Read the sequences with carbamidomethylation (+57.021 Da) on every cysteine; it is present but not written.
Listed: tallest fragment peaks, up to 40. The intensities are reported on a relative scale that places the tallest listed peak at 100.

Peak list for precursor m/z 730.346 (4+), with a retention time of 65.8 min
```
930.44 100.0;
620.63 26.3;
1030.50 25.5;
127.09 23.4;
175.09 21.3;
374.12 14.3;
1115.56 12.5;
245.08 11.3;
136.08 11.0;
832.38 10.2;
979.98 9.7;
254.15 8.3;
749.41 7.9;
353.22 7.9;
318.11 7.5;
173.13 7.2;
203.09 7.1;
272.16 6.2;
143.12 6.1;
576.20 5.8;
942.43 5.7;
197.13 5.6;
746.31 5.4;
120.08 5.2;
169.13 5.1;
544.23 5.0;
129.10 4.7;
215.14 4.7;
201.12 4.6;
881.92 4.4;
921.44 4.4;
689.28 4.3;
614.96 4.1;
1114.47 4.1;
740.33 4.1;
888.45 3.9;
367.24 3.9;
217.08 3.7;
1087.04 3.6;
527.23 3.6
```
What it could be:
  AMDEELGITVPVALHLDHGTYEGCYK 99%
Molecular formula: C128H196N32O42S2
Theoretical neutral mass: 2917.3626 Da
Bond coverage: 13 of 25
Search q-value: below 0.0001
Observed mass: 2917.355 Da
Residues the ladder does not order: A1-M2, A13-L14, H15-D17, H18-E22, G23-K26
Fragment assignments: 129.10 is y1-H2O, 136.08 is imm Y, 169.13 is int. VP-CO, 173.13 is int. TV-CO, 175.09 is a2, 197.13 is int. VP, 201.12 is int. TV, 203.09 is b2, 215.14 is int. IT, 217.08 is int. DE-CO, 245.08 is int. DE, 254.15 is int. GIT-H2O, 272.16 is int. GIT, 318.11 is b3, 367.24 is int. VPVA, 374.12 is int. DEE, 527.23 is y4, 576.20 is b5, 620.63 is y16+++, 689.28 is b6, 740.33 is y12++, 746.31 is b7, 832.38 is y14++, 881.92 is y15++, 921.44 is y16-H2O++, 930.44 is y16++, 942.43 is b9-H2O, 979.98 is y17++, 1030.50 is y18++, 1087.04 is y19++, 1114.47 is y9, 1115.56 is y20++

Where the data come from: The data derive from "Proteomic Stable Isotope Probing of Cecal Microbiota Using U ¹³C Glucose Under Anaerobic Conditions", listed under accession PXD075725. Conditions of this sample: organism: mouse cecal microbiota; treatment: 100% U-13C glucose labelling; medium: deoxygenated M9 medium with 0.3 g/L sodium thioglycolate; setting: anaerobic incubation. enzyme=trypsin. The measurements used Orbitrap Fusion Lumos as the mass spectrometer and HCD for fragmentation.